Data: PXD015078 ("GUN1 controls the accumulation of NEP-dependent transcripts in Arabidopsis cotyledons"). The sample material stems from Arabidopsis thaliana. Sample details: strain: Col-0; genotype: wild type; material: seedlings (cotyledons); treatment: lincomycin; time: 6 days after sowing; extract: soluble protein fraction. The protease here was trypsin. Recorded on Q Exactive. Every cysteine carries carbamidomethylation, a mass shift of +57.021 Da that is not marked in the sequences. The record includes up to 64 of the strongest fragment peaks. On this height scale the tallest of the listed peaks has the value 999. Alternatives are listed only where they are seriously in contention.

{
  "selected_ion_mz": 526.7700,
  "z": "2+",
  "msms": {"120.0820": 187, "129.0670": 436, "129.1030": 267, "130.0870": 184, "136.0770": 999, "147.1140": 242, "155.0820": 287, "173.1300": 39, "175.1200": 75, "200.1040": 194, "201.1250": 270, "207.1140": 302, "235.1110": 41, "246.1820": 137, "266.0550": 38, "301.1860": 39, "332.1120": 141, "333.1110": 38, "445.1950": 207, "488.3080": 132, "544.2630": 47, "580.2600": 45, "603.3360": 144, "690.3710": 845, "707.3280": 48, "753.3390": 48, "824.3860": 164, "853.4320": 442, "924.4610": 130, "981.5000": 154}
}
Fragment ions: {"147.1140": "y1 +K", "246.1820": "y2 +V", "488.3080": "y4 +EL", "603.3360": "y5 +D", "690.3710": "y6 +S", "853.4320": "y7 +Y", "924.4610": "y8 +A", "981.5000": "y9 +G", "129.0670": "b2 +AG", "200.1040": "b3 +A", "129.1030": "y1-H2O", "130.0870": "y1-NH3", "207.1140": "internal AY-CO", "235.1110": "internal AY", "332.1120": "internal SDE", "445.1950": "internal SDEL", "136.0770": "immonium Y"}
Proposed sequence: AGAYSDELVK
Confidence: high
Lower-ranked matches: nothing close
PTMs: none; Monoisotopic mass: 1051.5186 Da; Explained intensity: 79%; Bond coverage: 8 of 9; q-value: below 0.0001; Neutral mass: 1051.525 Da; Residues whose order the peaks leave open: E7-L8